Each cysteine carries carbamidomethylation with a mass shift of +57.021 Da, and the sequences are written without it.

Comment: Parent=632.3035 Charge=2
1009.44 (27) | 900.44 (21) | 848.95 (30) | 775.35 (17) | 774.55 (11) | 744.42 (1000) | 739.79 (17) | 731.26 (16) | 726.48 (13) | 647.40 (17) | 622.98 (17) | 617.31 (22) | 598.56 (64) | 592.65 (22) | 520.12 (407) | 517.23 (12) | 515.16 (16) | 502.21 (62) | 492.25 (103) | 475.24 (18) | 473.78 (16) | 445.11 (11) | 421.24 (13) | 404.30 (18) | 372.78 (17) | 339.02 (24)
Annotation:
mz,ion
492.25,a5
502.21,b5-H2O
520.12,b5
617.31,b6
744.42,y6
900.44,y8
Proposed peptide: AYEGVPPPYDR
Conf.: 0.99
Elemental formula: C58H82N14O18
Calculated mass: 1262.5932 Da
Bonds covered: 3 of 10
Measured neutral mass: 1262.592 Da
Order taken from the database: A1-E3, G4-V5, P7-R11

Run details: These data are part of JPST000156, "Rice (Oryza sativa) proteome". The sample was sourced from Oryza sativa. Tryptic digests of cultured rice cell proteins, optionally fractionated by SCX or IEF; nanoLC-MS/MS on an LTQ Orbitrap hybrid ion trap-orbitrap. Experimental condition: material: undifferentiated cultured cells; extract: tryptic digest. The digest was prepared with trypsin. Acquisition instrument: LTQ Orbitrap. MS2 resolution: low (0.5 m/z tolerance).